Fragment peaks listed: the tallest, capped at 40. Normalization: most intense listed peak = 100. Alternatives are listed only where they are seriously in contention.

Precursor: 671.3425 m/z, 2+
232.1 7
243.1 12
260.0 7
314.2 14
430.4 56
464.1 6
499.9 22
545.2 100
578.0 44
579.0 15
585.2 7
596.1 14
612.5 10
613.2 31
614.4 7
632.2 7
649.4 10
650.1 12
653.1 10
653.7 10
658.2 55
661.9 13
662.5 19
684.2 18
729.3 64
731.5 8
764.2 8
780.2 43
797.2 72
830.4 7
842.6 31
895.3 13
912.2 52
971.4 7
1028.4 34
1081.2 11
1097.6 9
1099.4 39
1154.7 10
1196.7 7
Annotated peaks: [(232.1, "y2 +GR"), (430.4, "y4 +PT"), (545.2, "y5 +D"), (658.2, "y6 +I"), (729.3, "y7 +A"), (842.6, "y8 +I"), (971.4, "y9 +E"), (1028.4, "y10 +G"), (1099.4, "y11 +A"), (243.1, "b2 +NQ"), (314.2, "b3 +A"), (499.9, "b5 +GE"), (613.2, "b6 +I"), (684.2, "b7 +A"), (797.2, "b8 +I"), (912.2, "b9 +D"), (596.1, "b6-17"), (895.3, "b9-17"), (585.2, "a6"), (662.5, "precursor-18^2+")]
Match: NQAGEIAIDPTGR - 0.99
Mods: none
Chemical formula: C55H92N18O21
Bond coverage: 9 of 12
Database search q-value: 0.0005
Neutral mass: 1340.670 Da
Order taken from the database: N1-Q2, P10-T11, G12-R13

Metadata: Sampled organism(s): Trichococcus patagoniensis. Experimental condition: strain: DSM 18806T; material: cells; treatment: growth at 30 °C; extract: French press lysate, in-gel tryptic digest; fraction: gel slice d. The peptides result from digestion with trypsin. Acquired on LTQ Orbitrap with CID. The fragment scans are low resolution (about ±0.5 m/z).